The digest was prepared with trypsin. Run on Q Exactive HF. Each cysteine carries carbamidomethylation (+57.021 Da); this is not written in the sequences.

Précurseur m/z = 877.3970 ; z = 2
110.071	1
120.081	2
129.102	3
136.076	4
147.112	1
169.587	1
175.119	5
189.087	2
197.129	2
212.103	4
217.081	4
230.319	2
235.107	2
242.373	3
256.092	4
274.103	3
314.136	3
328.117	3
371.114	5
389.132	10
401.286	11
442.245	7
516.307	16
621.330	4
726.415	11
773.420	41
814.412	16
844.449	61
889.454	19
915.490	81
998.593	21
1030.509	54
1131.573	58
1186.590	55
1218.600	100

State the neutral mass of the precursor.
1752.779 Da; that is (m/z − 1.00728) times 2.

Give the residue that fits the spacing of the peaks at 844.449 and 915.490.
Peak-to-peak difference 71.041; matches alanine (A), residue mass 71.037.

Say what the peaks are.
120.081 imm(F), 175.119 y1, 189.087 a2, 217.081 b2, 235.107 internal FS, 256.092 b3-H2O, 274.103 b3, 371.114 b4-H2O, 389.132 b4, 401.286 y3, 516.307 y4, 773.420 y7, 844.449 y8, 915.490 y9, 1030.509 y10, 1131.573 y11, 1218.600 y12

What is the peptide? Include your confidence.
  DTGDFSTDAAAADDLIR (confidence 99%)

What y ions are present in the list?
y1, y3, y4, y7, y8, y9, y10, y11 and y12.

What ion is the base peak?
The ion at m/z 1218.600 is y12, corresponding to the last 12 residues (STDAAAADDLIR), charge 1+.